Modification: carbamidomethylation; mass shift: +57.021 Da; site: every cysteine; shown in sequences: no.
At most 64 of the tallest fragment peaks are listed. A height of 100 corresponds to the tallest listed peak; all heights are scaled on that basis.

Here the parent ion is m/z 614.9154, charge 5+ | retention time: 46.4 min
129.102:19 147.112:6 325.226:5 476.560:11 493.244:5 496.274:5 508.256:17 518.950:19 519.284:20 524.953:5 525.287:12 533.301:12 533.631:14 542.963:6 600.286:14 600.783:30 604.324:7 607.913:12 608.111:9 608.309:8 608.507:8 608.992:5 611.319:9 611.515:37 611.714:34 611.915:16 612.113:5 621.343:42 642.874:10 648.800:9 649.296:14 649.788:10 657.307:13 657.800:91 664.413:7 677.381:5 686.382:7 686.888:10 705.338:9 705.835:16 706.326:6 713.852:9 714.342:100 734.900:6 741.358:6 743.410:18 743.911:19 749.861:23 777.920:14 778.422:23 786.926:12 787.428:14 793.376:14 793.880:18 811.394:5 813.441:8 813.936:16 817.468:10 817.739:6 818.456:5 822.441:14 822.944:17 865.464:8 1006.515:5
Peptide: KTMFLPVKPLESNSALN(+0.98)SQNEHTEVQK
Assignment confidence: toss-up
Also possible: KTMFLPVKPLESNSALNSQN(+0.98)EHTEVQK, long shot; KTMFLPVKPLESNSALNSQ(+0.98)NEHTEVQK, long shot; KTMFLPVKPLESNSALNSQNEHTEVQ(+0.98)K, long shot
Protein match: Pre-mRNA-splicing factor cwf28 (cwf28, O43031) | Protein's organism: Schizosaccharomyces pombe | Observed mass: 3069.541 Da
Explained peaks (first sequence):
* 129.102 = y1-H2O+
* 147.112 = y1+
* 325.226 = internal PVK
* 476.560 = y12+++
* 508.256 = b4+
* 524.953 = b14+++
* 600.286 = y10++
* 604.324 = y5+
* 611.319 = parent-H2O^5
* 611.515 = parent-NH3^5
* 611.714 = parent-NH3^5 iso1
* 611.915 = parent-NH3^5 iso2
* 612.113 = parent-NH3^5 iso3
* 621.343 = b5+
* 642.874 = b11++
* 648.800 = y11-H2O++
* 657.800 = y11++
* 677.381 = b12-H2O++
* 686.382 = b12++
* 686.888 = b12++ iso1
* 705.338 = y12-H2O++
* 705.835 = y12-NH3++
* 714.342 = y12++
* 734.900 = b13-NH3++
* 743.410 = b13++
* 743.911 = b13++ iso1
* 749.861 = y13++
* 777.920 = b14-H2O++
* 778.422 = b14-H2O++ iso1
* 786.926 = b14++
* 787.428 = b14++ iso1
* 793.376 = y14++
* 793.880 = y14++ iso1
* 813.441 = b15-H2O++
* 813.936 = b15-NH3++
* 817.468 = b7+
* 822.441 = b15++
* 822.944 = b15++ iso1

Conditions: Organism of origin: Schizosaccharomyces pombe. Conditions of this sample: strain: h- cwf28-TAP::KanMX4; genotype: Cwf28 C-terminally TAP-tagged; material: tandem affinity purification eluate from cells; treatment: bait: Cwf28-TAP; medium: YE + 5S, 32 °C; extract: tandem affinity purification, tryptic digest. Cleavage enzyme: trypsin. Spectra were acquired by HCD fragmentation; the instrument was LTQ Orbitrap Elite.